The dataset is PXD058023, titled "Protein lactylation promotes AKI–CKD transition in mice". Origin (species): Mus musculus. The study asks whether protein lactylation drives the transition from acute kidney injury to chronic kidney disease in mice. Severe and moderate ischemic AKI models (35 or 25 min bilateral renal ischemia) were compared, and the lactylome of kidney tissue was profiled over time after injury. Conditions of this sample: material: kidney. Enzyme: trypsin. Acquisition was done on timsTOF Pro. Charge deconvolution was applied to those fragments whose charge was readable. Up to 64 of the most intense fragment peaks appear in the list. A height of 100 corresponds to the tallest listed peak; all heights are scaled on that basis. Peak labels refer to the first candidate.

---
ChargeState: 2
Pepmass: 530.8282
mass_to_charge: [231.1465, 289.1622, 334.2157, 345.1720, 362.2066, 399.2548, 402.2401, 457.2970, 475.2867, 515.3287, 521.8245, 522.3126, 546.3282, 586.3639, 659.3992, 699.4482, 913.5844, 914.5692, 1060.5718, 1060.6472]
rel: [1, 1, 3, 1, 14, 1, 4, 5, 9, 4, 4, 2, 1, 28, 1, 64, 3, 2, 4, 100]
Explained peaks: 289.1622 y2 +NR, 402.2401 y3 +I, 515.3287 y4 +L, 586.3639 y5 +A, 699.4482 y6 +L, 913.5844 y7 +K[hydroxyisobutyryl], 457.2970 y7^2, 362.2066 b2 +FK[hydroxyisobutyryl], 475.2867 b3 +L, 546.3282 b4 +A, 334.2157 a2, 521.8245 p-H2O^2, 522.3126 p-NH3^2, 1060.6472 p
Top candidate: FK[hydroxyisobutyryl]LALINR - 0.90
PTMs: hydroxyisobutyrylation on K2
Explained intensity: 96%
Precursor neutral mass: 1059.642 Da
Order taken from the database: N7-R8